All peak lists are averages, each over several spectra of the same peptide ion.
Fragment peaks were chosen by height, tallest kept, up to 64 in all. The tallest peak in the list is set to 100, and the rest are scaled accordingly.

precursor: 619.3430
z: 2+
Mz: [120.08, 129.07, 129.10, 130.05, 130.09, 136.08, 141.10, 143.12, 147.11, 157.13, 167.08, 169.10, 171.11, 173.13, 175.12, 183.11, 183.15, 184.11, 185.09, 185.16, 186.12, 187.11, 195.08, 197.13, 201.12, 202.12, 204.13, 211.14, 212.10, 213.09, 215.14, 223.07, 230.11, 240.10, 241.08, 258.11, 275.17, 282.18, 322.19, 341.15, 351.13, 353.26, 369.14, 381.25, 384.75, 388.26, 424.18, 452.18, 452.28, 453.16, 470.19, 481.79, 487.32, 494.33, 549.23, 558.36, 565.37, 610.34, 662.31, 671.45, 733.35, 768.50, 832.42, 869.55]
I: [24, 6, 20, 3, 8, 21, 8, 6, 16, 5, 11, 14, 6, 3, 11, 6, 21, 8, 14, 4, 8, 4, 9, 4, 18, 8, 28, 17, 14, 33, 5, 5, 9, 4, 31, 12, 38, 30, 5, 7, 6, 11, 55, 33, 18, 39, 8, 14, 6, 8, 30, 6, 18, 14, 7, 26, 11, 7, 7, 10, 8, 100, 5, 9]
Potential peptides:
- Q[Gln->pyro-Glu]EQTPLAVIAGK - 99%
PTMs: cyclisation to pyroglutamate on Q1; Explained intensity: 79%; Cleavages seen: 10 of 11; Protein match: Aconitate hydratase A (acnA, P25516); Position in protein: 759-770; Protein's organism: Escherichia coli; Order not fixed by the main ion series: Q1-E2
Fragment assignments: 768.50 -> y_8, 369.14 -> b_3, 388.26 -> y_4, 275.17 -> y_3, 213.09 -> a_2, 381.25 -> internal-PLAV, 241.08 -> b_2, 282.18 -> internal-PLA, 470.19 -> b_4, 204.13 -> y_2, 558.36 -> y_6, 183.15 -> internal-PL-CO, 129.10 -> y_1-H2O, 487.32 -> y_5, 384.75 -> y_8²⁺, 211.14 -> internal-PL, 147.11 -> y_1, 452.18 -> b_4-H2O, 494.33 -> internal-PLAVI, 212.10 -> internal-QT-H2O, 258.11 -> internal-EQ, 565.37 -> internal-PLAVIA, 671.45 -> y_7, 869.55 -> y_9, 230.11 -> internal-QT, 130.09 -> y_1-NH3, 453.16 -> b_4-NH3, 202.12 -> internal-QT-CO, 733.35 -> b_7-H2O, 186.12 -> y_2-H2O, 662.31 -> b_6-H2O, 341.15 -> a_3, 610.34 -> precursor-H2O²⁺, 549.23 -> b_5-H2O, 171.11 -> internal-AV, 129.07 -> internal-AG, 351.13 -> b_3-H2O, 143.12 -> internal-AV-CO, 832.42 -> b_8-H2O, 223.07 -> b_2-H2O, 240.10 -> internal-EQ-H2O, 187.11 -> y_2-NH3

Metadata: Species: Escherichia coli. For these spectra the fragmentation method was HCD.